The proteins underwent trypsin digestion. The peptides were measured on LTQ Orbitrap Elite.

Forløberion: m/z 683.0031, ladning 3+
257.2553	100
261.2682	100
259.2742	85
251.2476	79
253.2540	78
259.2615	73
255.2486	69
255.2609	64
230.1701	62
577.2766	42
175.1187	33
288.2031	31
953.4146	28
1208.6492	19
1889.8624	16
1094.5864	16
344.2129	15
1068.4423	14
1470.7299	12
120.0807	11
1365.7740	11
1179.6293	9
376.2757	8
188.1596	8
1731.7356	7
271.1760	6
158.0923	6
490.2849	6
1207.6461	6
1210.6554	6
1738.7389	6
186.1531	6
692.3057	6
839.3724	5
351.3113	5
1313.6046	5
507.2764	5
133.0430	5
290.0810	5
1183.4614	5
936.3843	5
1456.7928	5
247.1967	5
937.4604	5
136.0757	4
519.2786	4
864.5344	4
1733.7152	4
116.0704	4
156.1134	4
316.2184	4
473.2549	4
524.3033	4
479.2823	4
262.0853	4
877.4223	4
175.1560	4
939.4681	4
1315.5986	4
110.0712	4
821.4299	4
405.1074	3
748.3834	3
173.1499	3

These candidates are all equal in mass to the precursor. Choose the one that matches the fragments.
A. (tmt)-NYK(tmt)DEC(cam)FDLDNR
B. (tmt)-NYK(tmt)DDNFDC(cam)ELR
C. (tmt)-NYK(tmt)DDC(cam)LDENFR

B, peptide (tmt)-NYK(tmt)DDNFDC(cam)ELR. Per candidate, the matched b and y ions number 7 for A, 14 for B and 9 for C.

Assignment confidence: 99%
Assignments:
120.0807	immonium F
133.0430	immonium C(cam)
136.0757	immonium Y
158.0923	y1-NH3
175.1187	y1
230.1701	cleaved tag
271.1760	y2-NH3
288.2031	y2
316.2184	a1
344.2129	b1
405.1074	internal DC(cam)E
479.2823	a2
490.2849	b4 2+
507.2764	b2
577.2766	y4
692.3057	y5
839.3724	y6
864.5344	b3
936.3843	y7-NH3
953.4146	y7
1068.4423	y8
1094.5864	b5
1183.4614	y9
1470.7299	b8